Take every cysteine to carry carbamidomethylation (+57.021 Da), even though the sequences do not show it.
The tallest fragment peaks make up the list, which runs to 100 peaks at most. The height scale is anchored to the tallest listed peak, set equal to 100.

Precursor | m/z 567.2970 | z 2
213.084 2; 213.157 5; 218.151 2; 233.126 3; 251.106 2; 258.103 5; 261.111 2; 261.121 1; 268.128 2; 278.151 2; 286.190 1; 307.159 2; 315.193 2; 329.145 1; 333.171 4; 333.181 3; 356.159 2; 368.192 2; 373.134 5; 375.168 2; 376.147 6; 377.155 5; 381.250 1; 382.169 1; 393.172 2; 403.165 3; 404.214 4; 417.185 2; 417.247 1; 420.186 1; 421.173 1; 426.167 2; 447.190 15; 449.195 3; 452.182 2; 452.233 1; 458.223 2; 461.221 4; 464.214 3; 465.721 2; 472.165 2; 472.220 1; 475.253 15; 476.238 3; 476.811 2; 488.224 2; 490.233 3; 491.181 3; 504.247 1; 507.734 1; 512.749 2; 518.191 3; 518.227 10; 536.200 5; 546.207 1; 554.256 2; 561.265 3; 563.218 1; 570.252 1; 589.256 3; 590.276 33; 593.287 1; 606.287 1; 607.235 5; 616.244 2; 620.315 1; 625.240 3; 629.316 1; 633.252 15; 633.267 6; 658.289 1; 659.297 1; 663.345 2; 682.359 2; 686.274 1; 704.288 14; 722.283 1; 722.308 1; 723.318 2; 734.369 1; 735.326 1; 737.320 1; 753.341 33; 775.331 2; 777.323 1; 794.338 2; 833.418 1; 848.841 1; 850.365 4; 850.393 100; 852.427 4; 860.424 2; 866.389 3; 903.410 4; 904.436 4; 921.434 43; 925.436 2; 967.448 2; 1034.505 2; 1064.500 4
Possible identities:
1) VIAPYDAADAK (prob. 99%)
Modifications: none
Calculated monoisotopic mass: 1132.5764 Da
Precursor mass error: +2.7 ppm
Bonds covered: 9 of 10
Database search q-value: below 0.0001
Protein match: Pyruvate dehydrogenase E1 component subunit beta (CCNA_01800, A0A0H3C950)
Protein positions: 269-279
Precursor neutral mass: 1132.579 Da
Residues the ladder does not order: A10-K11
Peak identities: y2 (218.151), y3 (333.181), y4 (404.214), y5 (475.253), y6 (590.276), y7 (753.341), y8 (850.393), y9 (921.434), y9^2 (461.221), y10 (1034.505), b2 (213.157), b4 (381.250), y5-NH3 (458.223), y7-H2O (735.326), y8-NH3^2 (417.185), y9-H2O (903.410), internal-AADA (329.145), internal-DAAD (373.134), internal-YDAA (421.173), internal-APYD (447.190), internal-PYDAA (518.227), internal-PYDAAD (633.252)

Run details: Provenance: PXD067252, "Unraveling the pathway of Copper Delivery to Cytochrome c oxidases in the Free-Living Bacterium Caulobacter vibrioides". Organism(s): Caulobacter vibrioides NA1000. Sample conditions: strain: NA1000; material: whole cells. Proteolysis: trypsin. MS instrument: timsTOF Pro.